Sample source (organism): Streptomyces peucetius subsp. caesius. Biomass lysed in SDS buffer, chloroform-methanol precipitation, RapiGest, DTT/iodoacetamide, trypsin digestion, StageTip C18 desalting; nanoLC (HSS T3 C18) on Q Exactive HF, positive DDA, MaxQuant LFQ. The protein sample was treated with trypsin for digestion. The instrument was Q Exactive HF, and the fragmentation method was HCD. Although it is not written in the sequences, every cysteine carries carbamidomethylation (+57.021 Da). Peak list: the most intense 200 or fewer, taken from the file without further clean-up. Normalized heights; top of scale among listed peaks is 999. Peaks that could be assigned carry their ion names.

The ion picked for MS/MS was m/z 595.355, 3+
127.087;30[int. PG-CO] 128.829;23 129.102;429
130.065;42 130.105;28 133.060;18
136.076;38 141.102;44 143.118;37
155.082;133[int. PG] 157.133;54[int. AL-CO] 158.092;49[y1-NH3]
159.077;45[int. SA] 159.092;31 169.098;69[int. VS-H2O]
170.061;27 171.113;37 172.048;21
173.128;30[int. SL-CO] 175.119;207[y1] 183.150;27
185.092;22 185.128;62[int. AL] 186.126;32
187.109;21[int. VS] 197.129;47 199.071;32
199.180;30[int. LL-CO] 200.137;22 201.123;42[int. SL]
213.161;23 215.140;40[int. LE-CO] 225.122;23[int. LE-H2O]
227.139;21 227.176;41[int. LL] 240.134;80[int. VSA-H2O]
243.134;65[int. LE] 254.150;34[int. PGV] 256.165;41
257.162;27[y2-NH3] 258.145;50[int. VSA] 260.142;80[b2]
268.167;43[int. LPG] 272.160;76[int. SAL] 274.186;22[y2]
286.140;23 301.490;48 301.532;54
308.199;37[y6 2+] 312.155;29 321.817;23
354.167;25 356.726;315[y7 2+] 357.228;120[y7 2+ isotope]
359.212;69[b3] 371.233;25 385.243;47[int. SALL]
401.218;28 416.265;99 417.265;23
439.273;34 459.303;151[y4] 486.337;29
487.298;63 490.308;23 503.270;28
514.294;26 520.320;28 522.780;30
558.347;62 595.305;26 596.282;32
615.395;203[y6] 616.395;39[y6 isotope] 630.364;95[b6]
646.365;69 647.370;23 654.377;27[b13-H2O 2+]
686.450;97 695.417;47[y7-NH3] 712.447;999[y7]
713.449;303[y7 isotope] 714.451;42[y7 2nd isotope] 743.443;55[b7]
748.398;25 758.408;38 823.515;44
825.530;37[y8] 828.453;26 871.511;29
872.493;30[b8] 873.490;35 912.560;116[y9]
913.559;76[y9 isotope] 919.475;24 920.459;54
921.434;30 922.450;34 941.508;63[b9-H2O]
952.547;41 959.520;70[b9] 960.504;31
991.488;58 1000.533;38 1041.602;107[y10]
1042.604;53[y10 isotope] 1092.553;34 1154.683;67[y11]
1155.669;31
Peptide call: MKVSALLESLPGVGKVR
Chance of being right: 99%
Mods: none; Formula: C79H142N22O22S; Matched intensity: 64%; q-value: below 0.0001; Source protein: Integration host factor (OGH68_06040, A0ABY6I266)